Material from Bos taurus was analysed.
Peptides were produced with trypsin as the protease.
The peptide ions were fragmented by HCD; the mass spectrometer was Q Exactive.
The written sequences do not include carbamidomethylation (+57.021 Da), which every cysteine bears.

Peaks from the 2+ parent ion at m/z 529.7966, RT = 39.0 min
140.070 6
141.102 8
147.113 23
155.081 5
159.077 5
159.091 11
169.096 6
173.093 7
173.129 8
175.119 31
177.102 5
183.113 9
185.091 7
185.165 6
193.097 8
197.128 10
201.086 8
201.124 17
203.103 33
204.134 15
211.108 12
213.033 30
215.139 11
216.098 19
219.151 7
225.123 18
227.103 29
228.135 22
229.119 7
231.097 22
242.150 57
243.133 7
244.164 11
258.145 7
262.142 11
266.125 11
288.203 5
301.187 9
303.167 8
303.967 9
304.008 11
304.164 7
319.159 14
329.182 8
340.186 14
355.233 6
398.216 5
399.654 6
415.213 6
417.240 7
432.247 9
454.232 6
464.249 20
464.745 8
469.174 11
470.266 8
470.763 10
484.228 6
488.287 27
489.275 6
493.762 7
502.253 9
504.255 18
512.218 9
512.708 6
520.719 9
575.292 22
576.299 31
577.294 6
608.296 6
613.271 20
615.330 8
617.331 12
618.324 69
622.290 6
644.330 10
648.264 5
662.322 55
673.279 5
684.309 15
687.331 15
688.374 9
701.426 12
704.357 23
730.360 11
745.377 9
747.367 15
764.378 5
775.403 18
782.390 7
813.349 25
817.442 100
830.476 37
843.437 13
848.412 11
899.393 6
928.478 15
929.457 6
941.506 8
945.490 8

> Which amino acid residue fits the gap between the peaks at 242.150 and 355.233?
The residue matching the gap of 113.083 is leucine or isoleucine (L/I), residue mass 113.084.

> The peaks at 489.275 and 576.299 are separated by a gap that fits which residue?
The gap amounts to 87.024; the matching residue is serine (S) at residue mass 87.032.

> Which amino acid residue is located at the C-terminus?
Residue: lysine (K).

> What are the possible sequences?
LQLQSNLDK (prob. 0.99)

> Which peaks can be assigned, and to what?
- y1, 147.113
- b2-NH3, 225.123
- b2, 242.150
- y2, 262.142
- int LQS, 329.182
- b3, 355.233
- y8-H2O^2, 464.249
- y8-NH3^2, 464.745
- y4, 489.275
- y5, 576.299
- y6-NH3, 687.331
- y6, 704.357
- y7, 817.442
- y8-NH3, 928.478
- y8, 945.490

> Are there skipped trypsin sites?
No, none.

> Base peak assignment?
Assignment for m/z 817.442: y7, i.e. the last 7 residues (LQSNLDK), charge 1+.

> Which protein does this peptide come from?
Ciliary rootlet coiled-coil, rootletin (CROCC, E1BBS9), residues 361 to 369.